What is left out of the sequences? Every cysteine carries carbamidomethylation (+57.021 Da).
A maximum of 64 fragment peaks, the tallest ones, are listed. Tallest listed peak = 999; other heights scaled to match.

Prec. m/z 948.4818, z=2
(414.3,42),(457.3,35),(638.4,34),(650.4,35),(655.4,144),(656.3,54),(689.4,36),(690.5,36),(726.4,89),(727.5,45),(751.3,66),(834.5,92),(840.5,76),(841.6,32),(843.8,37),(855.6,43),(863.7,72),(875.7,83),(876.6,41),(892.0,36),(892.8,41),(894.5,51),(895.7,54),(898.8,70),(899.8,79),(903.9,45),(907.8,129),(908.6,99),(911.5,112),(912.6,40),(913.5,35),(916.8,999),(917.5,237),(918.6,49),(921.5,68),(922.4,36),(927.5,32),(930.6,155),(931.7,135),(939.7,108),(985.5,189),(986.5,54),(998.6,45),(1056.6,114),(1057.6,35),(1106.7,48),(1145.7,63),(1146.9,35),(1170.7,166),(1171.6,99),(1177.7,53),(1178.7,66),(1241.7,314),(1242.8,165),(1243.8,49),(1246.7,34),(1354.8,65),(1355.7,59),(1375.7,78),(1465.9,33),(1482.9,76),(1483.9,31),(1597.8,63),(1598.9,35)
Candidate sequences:
1. IGKDQIANASFTEM[Oxidation]LNK, probability 99%
Modifications: oxidation on M14
Monoisotopic mass: 1894.9459 Da
Error: +1.7 ppm
Explained intensity: 49%
Cleavages seen: 13 of 16
Organism: Staphylococcus aureus
Precursor neutral mass: 1894.949 Da
Order not shown by the fragments: G2-K3, M14-N16
Fragment annotation:
(414.3,42) (b4),(457.3,35) (?),(638.4,34) (b6-17),(650.4,35) (y5),(655.4,144) (b6),(656.3,54) (b6 13C),(689.4,36) (?),(690.5,36) (?),(726.4,89) (b7),(727.5,45) (b7 13C),(751.3,66) (y6),(834.5,92) (?),(840.5,76) (b8),(841.6,32) (b8 13C),(843.8,37) (?),(855.6,43) (?),(863.7,72) (?),(875.7,83) (b16^2+),(876.6,41) (?),(892.0,36) (y16^2+),(892.8,41) (?),(894.5,51) (b9-17),(895.7,54) (?),(898.8,70) (?),(899.8,79) (?),(903.9,45) (?),(907.8,129) (?),(908.6,99) (?),(911.5,112) (b9),(912.6,40) (b9 13C),(913.5,35) (?),(916.8,999) (?),(917.5,237) (?),(918.6,49) (?),(921.5,68) (?),(922.4,36) (?),(927.5,32) (?),(930.6,155) (?),(931.7,135) (?),(939.7,108) (precursor-18^2+),(985.5,189) (y8),(986.5,54) (y8 13C),(998.6,45) (b10),(1056.6,114) (y9),(1057.6,35) (y9 13C),(1106.7,48) (?),(1145.7,63) (b11),(1146.9,35) (b11 13C),(1170.7,166) (y10),(1171.6,99) (y10 13C),(1177.7,53) (?),(1178.7,66) (?),(1241.7,314) (y11),(1242.8,165) (y11 13C),(1243.8,49) (?),(1246.7,34) (b12),(1354.8,65) (y12),(1355.7,59) (y12 13C),(1375.7,78) (b13),(1465.9,33) (?),(1482.9,76) (y13),(1483.9,31) (y13 13C),(1597.8,63) (y14),(1598.9,35) (y14 13C)

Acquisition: Biological source: Staphylococcus aureus subsp. aureus str. Newman. The sample: strain: Newman; material: cells; medium: chemically defined medium without methionine; treatment: methionine addition after methionine deprivation; dose: 10 mM methionine; time: 60 min after methionine addition; method: Orbitrap Elite, label-free. For digestion, trypsin was used. The spectra were recorded with CID fragmentation. Low-resolution MS/MS; allow 0.5 m/z on fragment masses.